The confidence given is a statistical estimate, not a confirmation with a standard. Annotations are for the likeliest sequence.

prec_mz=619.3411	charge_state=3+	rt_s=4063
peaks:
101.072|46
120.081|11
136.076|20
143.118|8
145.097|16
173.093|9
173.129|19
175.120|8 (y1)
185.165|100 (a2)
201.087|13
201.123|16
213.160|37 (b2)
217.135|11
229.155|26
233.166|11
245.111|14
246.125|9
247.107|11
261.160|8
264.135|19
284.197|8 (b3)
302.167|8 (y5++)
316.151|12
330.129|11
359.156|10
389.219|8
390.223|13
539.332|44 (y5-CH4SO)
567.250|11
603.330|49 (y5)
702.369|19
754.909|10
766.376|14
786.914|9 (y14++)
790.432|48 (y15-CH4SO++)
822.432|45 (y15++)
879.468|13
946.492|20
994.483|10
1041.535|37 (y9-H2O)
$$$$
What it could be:
#1 VIAATNRADILDPALM[Oxidation]R (confidence 0.90)
Formula: C79H138N24O25S | Theoretical neutral mass: 1854.9986 Da | Share of listed intensity explained: 49% | Source protein: AAA+ ATPase domain-containing protein (AXG93_862s1010, A0A176WJA4) | Location: 313-329 | Measured neutral mass: 1855.001 Da | Order taken from the database: V1-I2, A4-D12, P13-M16

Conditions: The sample is from Marchantia polymorpha. Digestion was done with trypsin. Setup: Q Exactive, HCD.